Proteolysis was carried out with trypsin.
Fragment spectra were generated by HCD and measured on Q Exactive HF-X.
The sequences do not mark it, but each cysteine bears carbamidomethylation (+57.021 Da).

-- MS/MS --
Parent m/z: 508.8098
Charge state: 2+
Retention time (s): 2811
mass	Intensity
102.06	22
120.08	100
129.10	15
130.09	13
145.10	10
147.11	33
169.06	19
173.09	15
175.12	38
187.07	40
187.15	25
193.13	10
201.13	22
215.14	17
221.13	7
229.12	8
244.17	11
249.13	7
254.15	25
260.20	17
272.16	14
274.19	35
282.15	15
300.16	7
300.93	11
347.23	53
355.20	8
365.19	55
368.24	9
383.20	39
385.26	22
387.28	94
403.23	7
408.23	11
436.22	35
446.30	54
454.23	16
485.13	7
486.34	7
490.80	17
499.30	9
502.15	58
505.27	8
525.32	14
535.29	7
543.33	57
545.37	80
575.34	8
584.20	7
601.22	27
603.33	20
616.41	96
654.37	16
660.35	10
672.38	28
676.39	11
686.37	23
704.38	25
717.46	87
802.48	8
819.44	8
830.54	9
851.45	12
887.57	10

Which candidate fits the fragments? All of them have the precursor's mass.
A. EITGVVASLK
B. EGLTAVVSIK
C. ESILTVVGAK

B, EGLTAVVSIK. Looking at matched b and y ions, we get 5 for A, 11 for B and 2 for C.

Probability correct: 99%
Peaks accounted for:
a1 102.06
y1-H2O 129.10
y1-NH3 130.09
y1 147.11
b2-H2O 169.06
b2 187.07
y2 260.20
a3 272.16
b3-H2O 282.15
b3 300.16
y3 347.23
b4-H2O 383.20
y4 446.30
y5 545.37
y6 616.41
y7 717.46
y8 830.54
y9 887.57
Looks chimeric with: IRDAFTFEGTPIR/3 at m/z 508.28, with y1 175.12, y3 385.26, y5 543.33, b5 603.33, y6 672.38, b6 704.38, y7 819.44, b7 851.45